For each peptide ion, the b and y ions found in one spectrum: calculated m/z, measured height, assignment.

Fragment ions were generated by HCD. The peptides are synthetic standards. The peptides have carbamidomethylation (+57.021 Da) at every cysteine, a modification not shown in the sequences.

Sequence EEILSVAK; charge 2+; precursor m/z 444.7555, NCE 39
147.113  44 y1
218.150  100 y2
259.092  18 b2
317.218  25 y3
372.177  1 b3
404.250  72 y4
517.334  45 y5
630.419  12 y6

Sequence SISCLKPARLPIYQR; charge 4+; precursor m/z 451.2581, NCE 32
175.119  6 y1
201.123  9 b2
338.692  2 y5++
371.889  1 y9+++
466.241  5 y3
505.626  13 y12+++
508.804  2 y8++
534.636  100 y13+++
557.330  99 y9++
572.331  5 y14+++
621.378  43 y10++
676.378  7 y5
677.919  57 y11++
757.935  6 y12++
789.462  4 y6
801.451  4 y13++

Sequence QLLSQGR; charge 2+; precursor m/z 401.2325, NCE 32
175.119  18 y1
232.140  14 y2
242.150  5 b2
280.661  3 y5++
355.234  2 b3
360.199  19 y3
447.231  93 y4
560.315  100 y5
673.399  11 y6

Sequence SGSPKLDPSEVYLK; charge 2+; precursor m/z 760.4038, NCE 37
145.061  16 b2
147.113  72 y1
232.093  14 b3
260.197  62 y2
329.146  4 b4
418.232  1 y7++
423.260  61 y3
435.222  2 b9++
457.241  8 b5
499.743  4 b10++
522.329  23 y4
549.277  5 b11++
570.325  24 b6
596.335  11 y10++
644.861  17 y11++
651.371  4 y5
685.352  63 b7
688.377  3 y12++
738.403  6 y6
782.404  4 b8
835.456  100 y7
869.436  12 b9
950.483  28 y8
998.479  68 b10
1063.567  32 y9
1097.547  37 b11
1191.662  9 y10
1260.611  9 b12
1288.715  7 y11

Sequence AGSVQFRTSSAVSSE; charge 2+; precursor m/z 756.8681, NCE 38
129.066  18 b2
148.060  100 y1
216.098  36 b3
235.092  92 y2
315.166  12 b4
322.124  20 y3
421.193  4 y4
443.225  5 b5
467.741  2 b9++
511.257  3 b10++
546.775  2 b11++
596.309  2 b12++
746.394  19 b7
847.442  4 b8
923.443  15 y9
934.474  7 b9
1021.506  18 b10
1070.511  30 y10
1092.543  49 b11
1191.612  16 b12
1198.570  25 y11
1278.644  8 b13
1297.638  3 y12

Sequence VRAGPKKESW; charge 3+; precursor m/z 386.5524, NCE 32
205.097  31 y1
256.177  18 b2
292.129  11 y2
305.195  2 b6++
327.214  17 b3
369.243  19 b7++
384.235  100 b4
387.711  5 y6++
433.764  37 b8++
477.280  25 b9++
481.288  10 b5
549.267  8 y4
609.383  52 b6
677.362  8 y5
737.478  6 b7

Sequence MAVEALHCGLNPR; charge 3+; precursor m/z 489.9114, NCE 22
203.085  24 b2
272.172  2 y2
302.153  4 b3
386.215  2 y3
427.208  6 y7++
483.751  4 y8++
519.269  12 y9++
556.320  3 y5
583.790  35 y10++
615.317  1 b6
633.325  100 y11++
668.843  78 y12++
716.351  5 y6
853.410  3 y7

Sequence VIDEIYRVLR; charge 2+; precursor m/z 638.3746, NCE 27
175.119  40 y1
213.160  12 b2
288.203  5 y2
328.187  5 b3
387.271  5 y3
410.264  18 y6++
445.243  2 b7++
457.229  9 b4
474.785  100 y7++
532.298  10 y8++
570.313  2 b5
588.840  7 y9++
889.478  5 b7
988.546  5 b8
1063.589  2 y8
1101.630  36 b9

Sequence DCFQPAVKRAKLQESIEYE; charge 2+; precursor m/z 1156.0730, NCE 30
276.065  67 b2
311.124  7 y2
423.133  26 b3
440.166  26 y3
551.192  11 b4
719.282  4 b6
771.914  7 b13++
818.350  7 b7
836.435  30 b14++
879.951  33 b15++
880.981  37 y15++
936.493  74 b16++
945.010  11 y16++
1001.015  100 b17++
1018.544  7 y17++
1082.546  70 b18++
1098.560  44 y18++
1138.563  11 y9
1173.583  4 b10
1301.678  11 b11
1365.701  4 y11
1414.762  4 b12

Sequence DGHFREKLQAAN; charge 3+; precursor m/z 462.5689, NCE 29
133.061  100 y1
204.098  12 y2
310.115  18 b3
435.714  7 b7++
492.257  7 b8++
556.286  13 b9++
591.804  41 b10++
627.323  36 b11++
742.327  5 b6
870.422  3 b7